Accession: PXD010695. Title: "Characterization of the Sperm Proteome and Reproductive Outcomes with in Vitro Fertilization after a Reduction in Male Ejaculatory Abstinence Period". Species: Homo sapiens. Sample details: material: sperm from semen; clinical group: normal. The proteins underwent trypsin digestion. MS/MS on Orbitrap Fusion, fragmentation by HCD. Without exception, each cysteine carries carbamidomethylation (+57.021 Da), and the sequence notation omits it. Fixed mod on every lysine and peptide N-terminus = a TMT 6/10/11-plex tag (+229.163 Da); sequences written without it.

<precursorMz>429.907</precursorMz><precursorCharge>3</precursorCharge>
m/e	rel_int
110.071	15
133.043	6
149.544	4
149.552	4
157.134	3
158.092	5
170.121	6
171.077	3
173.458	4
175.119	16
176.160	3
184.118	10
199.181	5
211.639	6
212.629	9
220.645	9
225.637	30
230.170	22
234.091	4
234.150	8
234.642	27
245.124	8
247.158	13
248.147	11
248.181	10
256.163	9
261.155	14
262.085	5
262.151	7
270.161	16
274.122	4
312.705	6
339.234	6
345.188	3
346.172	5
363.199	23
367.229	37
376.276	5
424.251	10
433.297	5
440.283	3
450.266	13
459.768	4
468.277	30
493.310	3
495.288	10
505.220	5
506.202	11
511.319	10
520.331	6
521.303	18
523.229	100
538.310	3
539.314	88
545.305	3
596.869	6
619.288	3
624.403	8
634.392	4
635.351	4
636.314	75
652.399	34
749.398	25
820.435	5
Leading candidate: HTAIICTSR
How sure: 0.99
Other candidates: none in contention
Intensity explained: 80% | Backbone bonds with an ion: 8 of 8 | Source protein: Trafficking protein particle complex subunit 8 (TRAPPC8, Q9Y2L5) | Neutral mass: 1286.699 Da | Residues the ladder does not order: none
Annotated peaks: 110.071 immonium H, 133.043 immonium C(cam), 158.092 y1-NH3, 175.119 y1, 184.118 b1++, 225.637 b2-H2O++, 230.170 tag ion, 234.091 int. CT-CO, 234.642 b2++, 245.124 y2-NH3, 261.155 b3-H2O++, 262.085 int. CT, 262.151 y2, 270.161 b3++, 274.122 int. IC, 339.234 a1, 345.188 y3-H2O, 346.172 y3-NH3, 363.199 y3, 367.229 b1, 440.283 a2, 450.266 b2-H2O, 468.277 b2, 505.220 y4-H2O, 506.202 y4-NH3, 511.319 a3, 521.303 b3-H2O, 523.229 y4, 539.314 b3, 619.288 y5-NH3, 624.403 a4, 634.392 b4-H2O, 636.314 y5, 652.399 b4, 749.398 y6, 820.435 y7